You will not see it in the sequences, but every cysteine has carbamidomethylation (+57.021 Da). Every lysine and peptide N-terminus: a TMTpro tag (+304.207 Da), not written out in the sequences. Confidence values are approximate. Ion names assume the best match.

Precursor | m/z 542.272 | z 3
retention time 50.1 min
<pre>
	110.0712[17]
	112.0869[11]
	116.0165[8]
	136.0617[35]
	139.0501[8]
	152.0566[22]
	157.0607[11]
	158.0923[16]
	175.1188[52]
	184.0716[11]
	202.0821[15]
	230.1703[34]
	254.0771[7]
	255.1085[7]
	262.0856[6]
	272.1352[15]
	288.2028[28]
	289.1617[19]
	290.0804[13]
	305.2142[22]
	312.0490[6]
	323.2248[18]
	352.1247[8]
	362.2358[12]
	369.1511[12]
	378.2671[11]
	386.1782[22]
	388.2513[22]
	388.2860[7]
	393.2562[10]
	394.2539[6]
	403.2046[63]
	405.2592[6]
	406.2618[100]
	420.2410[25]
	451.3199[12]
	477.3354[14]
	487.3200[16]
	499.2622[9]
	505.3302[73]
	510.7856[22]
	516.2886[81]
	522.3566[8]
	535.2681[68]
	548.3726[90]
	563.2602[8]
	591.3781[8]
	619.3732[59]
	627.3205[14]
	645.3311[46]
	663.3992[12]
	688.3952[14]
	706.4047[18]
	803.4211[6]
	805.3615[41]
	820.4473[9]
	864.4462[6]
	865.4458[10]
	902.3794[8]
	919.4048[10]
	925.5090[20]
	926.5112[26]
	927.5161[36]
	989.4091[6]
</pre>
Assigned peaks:
imm(R-NH3) 112.0869
y(1)-NH3+ 158.0923
y(1)+ 175.1188
internal NS-H2O 184.0716
internal NS 202.0821
internal CE-CO 262.0856
y(2)-NH3+ 272.1352
y(2)+ 289.1617
internal CE 290.0804
intact tag 305.2142
a(1)+ 378.2671
y(3)-NH3+ 386.1782
y(3)+ 403.2046
b(1)+ 406.2618
a(2)+ 477.3354
b(2)-H2O+ 487.3200
y(4)-NH3+ 499.2622
b(2)+ 505.3302
y(4)+ 516.2886
a(3)+ 591.3781
b(3)+ 619.3732
y(5)-H2O+ 627.3205
y(5)+ 645.3311
b(4)-H2O+ 688.3952
b(4)+ 706.4047
b(5)-NH3+ 803.4211
y(6)+ 805.3615
b(5)+ 820.4473
y(7)-NH3+ 902.3794
y(7)+ 919.4048
y(8)-NH3+ 989.4091
Best hit: TVNSNCEINNR
Assignment confidence: confident
Elemental formula: C58[13C]7H110N20[15N]2O24S
Share of listed intensity explained: 56%

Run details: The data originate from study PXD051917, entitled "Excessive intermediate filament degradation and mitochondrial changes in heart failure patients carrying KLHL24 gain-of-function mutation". organism=Homo sapiens. Digestion protease: trypsin. Instrument: Orbitrap Exploris 480; fragmentation: HCD.